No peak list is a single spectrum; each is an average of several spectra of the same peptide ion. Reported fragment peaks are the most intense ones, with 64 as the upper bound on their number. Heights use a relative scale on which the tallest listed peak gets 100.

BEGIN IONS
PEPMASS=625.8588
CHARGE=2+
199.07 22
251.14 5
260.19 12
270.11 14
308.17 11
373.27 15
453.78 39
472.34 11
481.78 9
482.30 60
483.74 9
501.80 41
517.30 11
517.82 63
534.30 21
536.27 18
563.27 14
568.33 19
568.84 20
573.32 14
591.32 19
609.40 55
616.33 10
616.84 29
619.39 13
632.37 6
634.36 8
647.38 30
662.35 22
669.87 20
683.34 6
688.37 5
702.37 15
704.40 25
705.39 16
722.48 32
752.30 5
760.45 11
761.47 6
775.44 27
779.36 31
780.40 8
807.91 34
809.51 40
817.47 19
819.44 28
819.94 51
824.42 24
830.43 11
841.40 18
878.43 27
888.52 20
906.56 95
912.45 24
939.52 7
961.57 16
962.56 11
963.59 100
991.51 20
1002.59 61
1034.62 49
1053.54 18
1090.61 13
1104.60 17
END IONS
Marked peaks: 199.07 is b2-H2O, 251.14 is internal LH, 260.19 is y2, 270.11 is b3-H2O, 373.27 is y3, 453.78 is y8++, 472.34 is y4, 482.30 is y9++, 517.82 is y10++, 534.30 is internal PSLHV, 568.33 is y11++, 568.84 is y11++ isotope, 609.40 is y5, 616.84 is parent-H2O++, 647.38 is internal PSLHVL, 722.48 is y6, 779.36 is b8, 809.51 is y7, 878.43 is b9, 906.56 is y8, 963.59 is y9, 991.51 is b10, 1034.62 is y10
Call: DTAGPSLHVLIK - confident
Monoisotopic mass: 1249.7030 Da | Order not shown by the fragments: I11-K12

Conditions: Sample: Zea mays. Fragmentation technique: CID.